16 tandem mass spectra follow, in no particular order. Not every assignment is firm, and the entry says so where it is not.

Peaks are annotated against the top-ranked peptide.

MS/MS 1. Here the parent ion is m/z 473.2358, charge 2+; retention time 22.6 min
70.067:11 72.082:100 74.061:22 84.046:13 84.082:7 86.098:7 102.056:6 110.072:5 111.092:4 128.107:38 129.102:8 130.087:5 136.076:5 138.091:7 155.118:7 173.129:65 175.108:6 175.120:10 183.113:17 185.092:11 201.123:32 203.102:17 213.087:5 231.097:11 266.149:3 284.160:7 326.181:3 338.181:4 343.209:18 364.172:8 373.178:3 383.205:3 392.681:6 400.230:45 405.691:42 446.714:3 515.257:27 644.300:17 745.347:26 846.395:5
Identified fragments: y1 (175.120), y3 (343.209), y4 (515.257), y5 (644.300), y6 (745.347), y6^2+ (373.178), y7 (846.395), b2 (201.123), y3-17 (326.181), y6-18^2+ (364.172), b2-18 (183.113), b3-18 (284.160), a2 (173.129), int(TT-28) (175.108), int(TT-18) (185.092), int(TT) (203.102), int(TE-18) (213.087), int(TE) (231.097), immonium P (70.067), immonium V (72.082), immonium T (74.061), immonium E-18 (84.046), immonium E (102.056)
Call: VTTED[Carbamidomethyl]PAR
Certainty: 0.65
Also possible: none found

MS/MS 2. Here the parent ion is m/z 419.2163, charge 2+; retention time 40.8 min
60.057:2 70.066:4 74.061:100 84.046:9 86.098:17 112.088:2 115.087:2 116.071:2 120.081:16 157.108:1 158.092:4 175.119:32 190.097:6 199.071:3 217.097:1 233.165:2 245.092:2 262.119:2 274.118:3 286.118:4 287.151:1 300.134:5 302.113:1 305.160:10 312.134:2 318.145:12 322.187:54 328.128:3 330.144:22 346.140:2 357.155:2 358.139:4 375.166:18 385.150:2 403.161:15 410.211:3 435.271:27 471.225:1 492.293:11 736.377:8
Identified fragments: y1 (175.119), y2 (322.187), y3 (435.271), y4 (492.293), y6 (736.377), b2 (199.071), b3 (346.140), b4 (403.161), y1-18 (157.108), y1-17 (158.092), y2-17 (305.160), b3-18 (328.128), b4-18 (385.150), a1 (74.061), a3 (318.145), a4 (375.166), prec-18^2+ (410.211), int(D[Dehydrated]F-28) (217.097), int(D[Dehydrated]F) (245.092), int(D[Dehydrated]FG) (302.113), immonium L/I (86.098), immonium R-17 (112.088), immonium F (120.081)
Call: TD[Dehydrated]FGIFR
Certainty: 0.85
Also possible: none found

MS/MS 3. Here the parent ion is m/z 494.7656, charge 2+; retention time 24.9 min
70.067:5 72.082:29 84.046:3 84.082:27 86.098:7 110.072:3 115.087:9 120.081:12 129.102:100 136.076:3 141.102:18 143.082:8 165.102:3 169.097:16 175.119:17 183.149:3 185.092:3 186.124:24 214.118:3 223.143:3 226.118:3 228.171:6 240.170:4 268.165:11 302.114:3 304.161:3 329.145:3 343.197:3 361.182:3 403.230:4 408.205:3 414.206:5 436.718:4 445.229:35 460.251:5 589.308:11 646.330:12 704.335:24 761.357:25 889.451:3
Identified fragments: y1 (175.119), y2 (361.182), y3 (460.251), y4 (646.330), y5 (761.357), y6 (889.451), y6^2+ (445.229), b2 (228.171), b3 (343.197), y6-17^2+ (436.718), immonium V (72.082), immonium K-17 (84.082)
Call: VKDWVE[Carbamidomethyl]R
Certainty: 0.70
Also possible: none found

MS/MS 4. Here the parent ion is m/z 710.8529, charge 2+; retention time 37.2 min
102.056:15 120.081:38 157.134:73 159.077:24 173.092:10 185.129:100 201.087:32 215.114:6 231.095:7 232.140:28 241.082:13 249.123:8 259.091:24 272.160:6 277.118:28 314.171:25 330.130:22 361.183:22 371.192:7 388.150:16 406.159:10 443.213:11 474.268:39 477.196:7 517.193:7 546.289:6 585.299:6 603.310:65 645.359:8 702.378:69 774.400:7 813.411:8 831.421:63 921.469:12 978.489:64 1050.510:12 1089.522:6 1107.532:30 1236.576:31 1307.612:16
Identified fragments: no assignments
Call: no confident match

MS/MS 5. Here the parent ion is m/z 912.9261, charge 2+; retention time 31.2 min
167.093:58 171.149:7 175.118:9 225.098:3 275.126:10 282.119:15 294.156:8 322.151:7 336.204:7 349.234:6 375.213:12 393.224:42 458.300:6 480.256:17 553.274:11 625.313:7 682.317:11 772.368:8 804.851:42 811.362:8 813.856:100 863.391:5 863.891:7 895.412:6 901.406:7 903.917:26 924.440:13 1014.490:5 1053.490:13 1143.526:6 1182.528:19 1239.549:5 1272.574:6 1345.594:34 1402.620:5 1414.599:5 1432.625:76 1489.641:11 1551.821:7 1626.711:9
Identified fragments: y1 (175.118), y4 (553.274), y5 (682.317), y6 (811.362), y7 (924.440), y8 (1053.490), y9 (1182.528), y10 (1345.594), y11 (1432.625), y12 (1626.711), y12^2+ (813.856), y13^2+ (863.391), b3 (393.224), b4 (480.256), b6 (772.368), b7 (901.406), b8 (1014.490), b9 (1143.526), b10 (1272.574), y12-18^2+ (804.851), b3-18 (375.213), b5-18 (625.313), a2 (171.149), prec-18^2+ (903.917), int(H[Carbamidomethyl]S) (282.119), int(VH[Carbamidomethyl]) (294.156), y13^2+ M+1 (863.891)
Call: VVH[Carbamidomethyl]SYEELEENYTR
Certainty: 0.75
Also possible: none found

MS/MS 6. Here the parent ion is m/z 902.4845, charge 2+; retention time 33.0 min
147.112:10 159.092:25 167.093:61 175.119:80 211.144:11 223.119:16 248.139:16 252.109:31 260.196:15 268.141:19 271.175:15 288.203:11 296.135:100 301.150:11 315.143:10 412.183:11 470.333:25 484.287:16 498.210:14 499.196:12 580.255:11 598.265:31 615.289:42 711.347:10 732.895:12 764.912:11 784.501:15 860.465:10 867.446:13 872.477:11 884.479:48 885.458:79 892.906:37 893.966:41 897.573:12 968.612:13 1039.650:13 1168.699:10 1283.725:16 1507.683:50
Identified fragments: y1 (147.112), y2 (260.196), y4 (470.333), y7 (897.573), y8 (968.612), y9 (1039.650), y10 (1168.699), y11 (1283.725), y14^2+ (764.912), a2 (248.139), prec-17^2+ (893.966)
Call: QFSSADEAALKE[Carbamidomethyl]PIIK
Certainty: 0.20
Also possible: QFSSADEAALK[Carbamidomethyl]EPIIK, 0.15
These differ only in where the modification sits.

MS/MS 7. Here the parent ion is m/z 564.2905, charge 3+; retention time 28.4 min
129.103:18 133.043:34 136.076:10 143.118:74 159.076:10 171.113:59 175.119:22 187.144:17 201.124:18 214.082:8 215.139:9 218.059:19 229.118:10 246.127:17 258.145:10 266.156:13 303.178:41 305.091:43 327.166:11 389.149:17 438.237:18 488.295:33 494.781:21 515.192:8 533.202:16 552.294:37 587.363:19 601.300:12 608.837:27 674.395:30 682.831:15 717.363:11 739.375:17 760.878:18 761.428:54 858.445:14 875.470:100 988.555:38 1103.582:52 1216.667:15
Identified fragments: y1 (175.119), y3 (303.178), y4 (488.295), y5 (587.363), y6 (674.395), y7 (761.428), y8 (875.470), y8^2+ (438.237), y9 (988.555), y9^2+ (494.781), y10 (1103.582), y10^2+ (552.294), y11 (1216.667), y11^2+ (608.837), y13^2+ (717.363), y14^2+ (760.878), b2 (171.113), b3 (258.145), y8-17 (858.445), a2 (143.118), int(AS) (159.076), int(LD-28) (201.124), int(GC[Carbamidomethyl]) (218.059), int(LD) (229.118), int(SGC[Carbamidomethyl]) (305.091), int(C[Carbamidomethyl]LD) (389.149), immonium C(cam) (133.043)
Call: VASGC[Carbamidomethyl]LDINSSVK[Carbamidomethyl]GAR
Certainty: 0.75
Also possible: none found

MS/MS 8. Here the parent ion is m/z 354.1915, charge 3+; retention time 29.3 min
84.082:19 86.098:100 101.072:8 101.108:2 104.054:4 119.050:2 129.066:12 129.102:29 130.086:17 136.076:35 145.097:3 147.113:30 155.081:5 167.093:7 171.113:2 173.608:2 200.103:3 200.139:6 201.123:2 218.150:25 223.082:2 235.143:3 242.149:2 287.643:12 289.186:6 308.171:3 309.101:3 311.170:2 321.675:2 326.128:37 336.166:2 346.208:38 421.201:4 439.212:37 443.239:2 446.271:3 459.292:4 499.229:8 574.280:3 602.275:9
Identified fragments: y1 (147.113), y2 (218.150), y3 (289.186), y3^2+ (145.097), y4 (346.208), y4^2+ (173.608), y5 (459.292), b2 (326.128), b3 (439.212), b4 (602.275), y1-18 (129.102), y1-17 (130.086), y2-18 (200.139), y2-17 (201.123), b3-18 (421.201), a4 (574.280), int(GA-28) (101.072), int(GA) (129.066), int(LG) (171.113), int(GAA) (200.103), int(LGA) (242.149), immonium K-17 (84.082), immonium L/I (86.098), immonium K (101.108), immonium M (104.054), immonium Y (136.076)
Call: [Carbamidomethyl]-MHLYLGAAK
Certainty: 0.40
Also possible: MH[Carbamidomethyl]LYLGAAK, 0.30
These differ only in where the modification sits.

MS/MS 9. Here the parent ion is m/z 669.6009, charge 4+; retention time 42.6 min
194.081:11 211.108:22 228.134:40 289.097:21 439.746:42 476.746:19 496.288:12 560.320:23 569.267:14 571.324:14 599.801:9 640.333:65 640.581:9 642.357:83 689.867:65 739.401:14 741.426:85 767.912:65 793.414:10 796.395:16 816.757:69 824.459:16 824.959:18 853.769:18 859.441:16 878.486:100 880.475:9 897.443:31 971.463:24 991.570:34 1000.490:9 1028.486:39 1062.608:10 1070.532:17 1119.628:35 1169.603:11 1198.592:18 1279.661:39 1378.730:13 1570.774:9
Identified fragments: y5 (571.324), y6 (642.357), y7 (741.426), y8 (878.486), y8^2+ (439.746), y9 (991.570), y9^2+ (496.288), y10 (1062.608), y11 (1119.628), y11^2+ (560.320), y12 (1279.661), y12^2+ (640.333), y13 (1378.730), y13^2+ (689.867), y14^2+ (739.401), y15^2+ (767.912), y16^2+ (824.459), y23^3+ (816.757), y24^3+ (859.441), b2 (228.134), b7 (796.395), b8 (897.443), b9 (1028.486), b11 (1198.592), b11^2+ (599.801), b2-17 (211.108), a9 (1000.490), int(C[Carbamidomethyl]GA) (289.097), y16^2+ M+1 (824.959)
Call: VQAERPDTMLGVVC[Carbamidomethyl]GALHVAD[Dehydrated]VSLR
Certainty: 0.75
Also possible: VQAERPDTMLGVVC[Carbamidomethyl]GALHVADVS[Dehydrated]LR, 0.10
These differ only in where the modification sits.

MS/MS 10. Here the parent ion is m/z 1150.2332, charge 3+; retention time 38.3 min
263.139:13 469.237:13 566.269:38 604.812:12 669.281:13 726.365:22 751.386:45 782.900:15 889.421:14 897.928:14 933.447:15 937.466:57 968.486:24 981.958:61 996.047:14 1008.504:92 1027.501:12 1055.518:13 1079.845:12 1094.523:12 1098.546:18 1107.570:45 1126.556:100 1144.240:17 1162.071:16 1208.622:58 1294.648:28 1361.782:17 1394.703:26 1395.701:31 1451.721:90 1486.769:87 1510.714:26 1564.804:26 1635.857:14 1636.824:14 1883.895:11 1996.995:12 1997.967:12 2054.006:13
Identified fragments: no assignments
Call: not identified

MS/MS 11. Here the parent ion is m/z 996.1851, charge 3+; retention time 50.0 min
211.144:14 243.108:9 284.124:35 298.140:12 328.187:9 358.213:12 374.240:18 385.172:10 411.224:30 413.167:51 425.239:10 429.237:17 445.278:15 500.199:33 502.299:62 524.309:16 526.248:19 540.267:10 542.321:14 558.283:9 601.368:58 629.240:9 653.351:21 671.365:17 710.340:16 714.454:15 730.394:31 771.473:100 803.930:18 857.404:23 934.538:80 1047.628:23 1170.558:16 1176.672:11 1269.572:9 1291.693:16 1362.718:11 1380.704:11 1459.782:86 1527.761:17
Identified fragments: y3 (374.240), y4 (445.278), y5 (502.299), y6 (601.368), y7 (714.454), y8 (771.473), y9 (934.538), y10 (1047.628), y11 (1176.672), y12 (1291.693), y13 (1362.718), y14 (1459.782), y14^2+ (730.394), y15^2+ (803.930), b3 (328.187), b4 (429.237), b5 (542.321), b6 (671.365), b10 (1170.558), b12 (1380.704), b13 (1527.761), b4-18 (411.224), b6-18 (653.351), int(PL) (211.144), int(GAN) (243.108), int(PAD) (284.124), int(PLF) (358.213), int(E[Carbamidomethyl]EP) (413.167), int(EPSE[Carbamidomethyl]) (500.199), int(E[Carbamidomethyl]EPL) (526.248), int(PSE[Carbamidomethyl]EPL) (710.340)
Call: LDVTIEPSE[Carbamidomethyl]EPLFPADELYGIVGANLK
Certainty: 0.35
Also possible: LDVTIEPSEE[Carbamidomethyl]PLFPADELYGIVGANLK, 0.35
These differ only in where the modification sits.

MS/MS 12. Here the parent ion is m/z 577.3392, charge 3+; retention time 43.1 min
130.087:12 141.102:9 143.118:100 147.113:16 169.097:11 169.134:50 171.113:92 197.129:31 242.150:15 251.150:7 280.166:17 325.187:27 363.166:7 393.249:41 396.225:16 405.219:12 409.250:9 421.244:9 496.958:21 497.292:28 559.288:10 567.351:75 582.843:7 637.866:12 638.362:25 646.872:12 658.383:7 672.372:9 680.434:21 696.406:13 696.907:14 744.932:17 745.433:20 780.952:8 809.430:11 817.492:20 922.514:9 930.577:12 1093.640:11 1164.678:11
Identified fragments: y1 (147.113), y5 (567.351), y6 (680.434), y7 (817.492), y7^2+ (409.250), y8 (930.577), y9 (1093.640), y10 (1164.678), y10^2+ (582.843), y11^2+ (646.872), y12^2+ (696.406), y13^2+ (744.932), y13^3+ (496.958), b2 (171.113), b3 (242.150), y1-17 (130.087), y11-18^2+ (637.866), y11-17^2+ (638.362), a2 (143.118), int(AP-28) (141.102), int(AP) (169.097), int(PV-28) (169.134), int(PV) (197.129), int(LH) (251.150), int(PVQ) (325.187), int(QAY) (363.166), int(APVQ) (396.225), int(IPD[Dehydrated]I) (421.244), int(PVQAY) (559.288), int(PVQAYL) (672.372), y13^3+ M+1 (497.292), y12^2+ M+1 (696.907), y13^2+ M+1 (745.433)
Call: GLAPVQAYLHIPD[Dehydrated]IIK
Certainty: 0.85
Also possible: none found

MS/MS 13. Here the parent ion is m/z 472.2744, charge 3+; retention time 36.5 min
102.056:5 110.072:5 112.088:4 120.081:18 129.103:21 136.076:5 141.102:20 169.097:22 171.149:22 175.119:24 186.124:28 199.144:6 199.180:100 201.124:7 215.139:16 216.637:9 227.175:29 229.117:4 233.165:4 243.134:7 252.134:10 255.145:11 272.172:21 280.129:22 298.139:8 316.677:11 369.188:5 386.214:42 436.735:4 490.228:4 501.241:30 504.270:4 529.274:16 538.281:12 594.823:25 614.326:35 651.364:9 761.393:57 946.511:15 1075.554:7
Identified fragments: y1 (175.119), y2 (272.172), y3 (386.214), y4 (501.241), y5 (614.326), y6 (761.393), y7 (946.511), y8 (1075.554), y8^2+ (538.281), y9^2+ (594.823), y10^2+ (651.364), b2 (227.175), y2-17 (255.145), y3-17 (369.188), y8-18^2+ (529.274), a2 (199.180), int(ID-28) (201.124), int(IE-28) (215.139), int(ID) (229.117), int(IE) (243.134), int(FIDN) (490.228), immonium E (102.056), immonium R-17 (112.088), immonium F (120.081)
Call: LLIEK[Carbamidomethyl]FIDNPR
Certainty: 0.70
Also possible: none found

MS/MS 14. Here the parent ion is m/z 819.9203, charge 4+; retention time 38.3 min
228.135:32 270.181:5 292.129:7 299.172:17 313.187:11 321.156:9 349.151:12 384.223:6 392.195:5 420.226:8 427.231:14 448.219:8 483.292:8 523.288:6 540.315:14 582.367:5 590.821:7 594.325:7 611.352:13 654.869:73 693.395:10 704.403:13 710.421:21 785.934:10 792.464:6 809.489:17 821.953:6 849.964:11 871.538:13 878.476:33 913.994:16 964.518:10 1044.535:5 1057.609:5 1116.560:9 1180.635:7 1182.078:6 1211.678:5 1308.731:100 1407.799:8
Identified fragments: no assignments
Call: unassigned

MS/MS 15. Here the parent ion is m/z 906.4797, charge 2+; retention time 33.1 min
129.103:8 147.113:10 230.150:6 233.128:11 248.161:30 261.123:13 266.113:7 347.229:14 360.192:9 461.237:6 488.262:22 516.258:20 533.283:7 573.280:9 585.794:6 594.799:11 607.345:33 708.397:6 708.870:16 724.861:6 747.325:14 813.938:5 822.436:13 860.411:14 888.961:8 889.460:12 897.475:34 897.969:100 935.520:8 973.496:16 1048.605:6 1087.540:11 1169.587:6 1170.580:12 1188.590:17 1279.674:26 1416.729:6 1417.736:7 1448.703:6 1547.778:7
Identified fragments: no assignments
Call: no confident match

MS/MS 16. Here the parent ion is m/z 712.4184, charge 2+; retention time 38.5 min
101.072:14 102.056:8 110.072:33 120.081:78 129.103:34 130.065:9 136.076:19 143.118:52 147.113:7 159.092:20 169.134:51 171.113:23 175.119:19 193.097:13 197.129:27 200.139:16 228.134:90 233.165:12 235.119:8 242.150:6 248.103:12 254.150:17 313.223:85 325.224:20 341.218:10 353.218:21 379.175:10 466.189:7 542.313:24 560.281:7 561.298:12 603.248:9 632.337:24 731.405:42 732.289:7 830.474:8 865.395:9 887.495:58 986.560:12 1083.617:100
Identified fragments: y1 (175.119), y4 (561.298), y5 (632.337), y6 (731.405), y7 (830.474), y8 (887.495), y9 (986.560), y10 (1083.617), y10^2+ (542.313), b2 (171.113), b3 (228.134), b4 (341.218), a2 (143.118), a3 (200.139), a4 (313.223), int(PV-28) (169.134), int(PV) (197.129), int(PVG) (254.150), int(PVGV) (353.218)
Call: LGGIPVGVVAVE[Carbamidomethyl]TR
Certainty: 0.70
Also possible: none found

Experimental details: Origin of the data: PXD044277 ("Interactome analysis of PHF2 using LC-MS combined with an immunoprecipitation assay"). Sample origin: Homo sapiens. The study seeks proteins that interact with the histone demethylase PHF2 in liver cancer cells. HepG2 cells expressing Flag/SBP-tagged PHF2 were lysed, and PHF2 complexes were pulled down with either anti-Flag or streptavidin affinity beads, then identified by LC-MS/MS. Experimental condition: strain: HepG2; material: cells; genotype: overexpression of Flag/SBP-tagged PHF2; extract: streptavidin affinity pull-down; treatment: bait: Flag/SBP-PHF2. Cleaved with trypsin. The instrument in this experiment was Q Exactive; ions were fragmented by HCD.